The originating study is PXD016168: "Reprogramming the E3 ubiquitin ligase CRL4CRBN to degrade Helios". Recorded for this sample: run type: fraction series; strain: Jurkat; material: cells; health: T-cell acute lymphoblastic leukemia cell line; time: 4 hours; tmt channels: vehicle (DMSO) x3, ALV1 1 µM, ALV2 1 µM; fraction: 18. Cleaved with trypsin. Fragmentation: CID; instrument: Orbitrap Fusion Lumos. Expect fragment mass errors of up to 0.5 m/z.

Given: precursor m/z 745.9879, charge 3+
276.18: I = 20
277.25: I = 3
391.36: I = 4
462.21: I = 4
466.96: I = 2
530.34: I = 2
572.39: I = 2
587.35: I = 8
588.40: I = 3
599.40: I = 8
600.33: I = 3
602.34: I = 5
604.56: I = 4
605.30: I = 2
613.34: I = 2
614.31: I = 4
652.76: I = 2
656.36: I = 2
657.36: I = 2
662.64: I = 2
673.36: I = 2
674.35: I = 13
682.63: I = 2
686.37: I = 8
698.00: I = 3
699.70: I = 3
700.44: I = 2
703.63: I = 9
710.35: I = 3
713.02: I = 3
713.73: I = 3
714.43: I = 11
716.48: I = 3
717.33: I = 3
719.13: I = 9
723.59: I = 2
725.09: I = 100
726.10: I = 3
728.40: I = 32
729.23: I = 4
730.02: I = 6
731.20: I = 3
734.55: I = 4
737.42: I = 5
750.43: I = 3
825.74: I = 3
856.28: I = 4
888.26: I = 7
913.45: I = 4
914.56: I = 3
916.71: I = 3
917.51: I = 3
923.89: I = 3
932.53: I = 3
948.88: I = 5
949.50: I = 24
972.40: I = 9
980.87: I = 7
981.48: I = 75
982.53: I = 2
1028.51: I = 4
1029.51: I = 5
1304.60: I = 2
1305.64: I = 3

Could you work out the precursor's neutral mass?
By the relation M = (m/z − 1.00728) × 3, M is 2234.942 Da.

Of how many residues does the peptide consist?
Its length is 16 residues.

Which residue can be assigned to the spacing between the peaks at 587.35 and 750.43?
Observed 163.08, residue mass 163.06, matched to tyrosine (Y).

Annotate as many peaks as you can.
y2 at 276.18, y3 at 391.36, y4 at 462.21, y5 at 599.40, y8 at 932.53, y8^2 at 466.96, b3 at 587.35, b4 at 750.43, b5 at 913.45, b6 at 1028.51, b8 at 1304.60, b8^2 at 652.76, b14^2 at 980.87, b3+i at 588.40, y5+i at 600.33

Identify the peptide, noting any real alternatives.
- [+229.1629]-NQDYYDM[+15.9949]ESM[+15.9949]VHADTR: very strong

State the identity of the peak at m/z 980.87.
m/z: 980.87 | Ion: b14^2 | Description: the first 14 residues (NQDYYDMESMVHAD), charge 2+